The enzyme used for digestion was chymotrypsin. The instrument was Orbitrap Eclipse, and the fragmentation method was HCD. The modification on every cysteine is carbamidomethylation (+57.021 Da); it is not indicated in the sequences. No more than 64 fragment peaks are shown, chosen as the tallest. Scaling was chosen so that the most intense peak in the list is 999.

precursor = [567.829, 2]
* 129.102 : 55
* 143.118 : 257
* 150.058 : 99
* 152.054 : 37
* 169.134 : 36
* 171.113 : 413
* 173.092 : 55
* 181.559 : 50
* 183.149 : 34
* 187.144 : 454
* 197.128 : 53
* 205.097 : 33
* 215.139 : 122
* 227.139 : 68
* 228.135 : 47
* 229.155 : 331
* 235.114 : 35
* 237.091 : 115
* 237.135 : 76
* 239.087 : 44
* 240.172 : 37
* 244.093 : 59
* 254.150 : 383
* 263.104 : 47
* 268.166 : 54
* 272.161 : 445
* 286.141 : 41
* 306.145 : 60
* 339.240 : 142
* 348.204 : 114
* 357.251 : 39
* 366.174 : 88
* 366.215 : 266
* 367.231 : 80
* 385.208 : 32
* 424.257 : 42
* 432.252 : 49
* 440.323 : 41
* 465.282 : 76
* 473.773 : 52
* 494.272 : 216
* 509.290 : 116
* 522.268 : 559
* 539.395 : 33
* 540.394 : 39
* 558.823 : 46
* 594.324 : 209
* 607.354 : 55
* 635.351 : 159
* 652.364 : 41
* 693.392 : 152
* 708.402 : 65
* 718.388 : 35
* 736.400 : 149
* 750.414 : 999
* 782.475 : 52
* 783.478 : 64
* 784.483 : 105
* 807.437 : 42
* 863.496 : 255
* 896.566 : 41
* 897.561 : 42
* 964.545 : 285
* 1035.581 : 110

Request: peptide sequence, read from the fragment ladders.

The 2+ precursor at m/z 567.829 corresponds to a neutral mass of 1133.643 Da.

y ladder from the C-terminus, baseline water + proton = 19.018:
y2 229.155: +210.137 = maybe L/I + P; order not shown
y3 366.215: +137.060 = H
y4 465.282: +99.067 = V
y5 594.324: +129.042 = E
y6 693.392: +99.068 = V
y7 750.414: +57.022 = G
y8 863.496: +113.082 = L/I
y9 964.545: +101.049 = T
y10 1035.581: +71.036 = A
From the final y ion to the whole peptide (MH+): 99.07 = V

The b-ion series, read from the N-terminus, with a start of 1.007 (one proton):
b2 171.113: +170.106 = maybe A + V, or G + L/I; order not shown
b3 272.161: +101.048 = T

The steps fix VATLGVEVH[gap 210.137], where a mass stands for residues that they leave open. L is written for L/I.

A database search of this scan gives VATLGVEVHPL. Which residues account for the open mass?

The gap of 210.137 is PL, calculated 210.137.
Calculated mass 1133.644 Da; observed 1133.643 Da.

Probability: 0.99
Ions assigned: {"143.118": "a2", "171.113": "b2", "173.092": "int(AT)", "187.144": "int(TL-CO)", "197.128": "int(TL-H2O)", "215.139": "int(TL)", "229.155": "y2", "237.135": "int(VH)", "254.150": "b3-H2O", "272.161": "b3", "286.141": "int(GVE)", "348.204": "y3-H2O", "366.174": "int(EVH)", "366.215": "y3", "367.231": "b4-H2O", "385.208": "int(GVEV)", "424.257": "b5-H2O", "432.252": "y8++", "465.282": "y4", "473.773": "y9-H2O++", "509.290": "y10-H2O++", "558.823": "prec-H2O++", "594.324": "y5", "652.364": "b7-H2O", "693.392": "y6", "750.414": "y7", "863.496": "y8", "964.545": "y9", "1035.581": "y10"}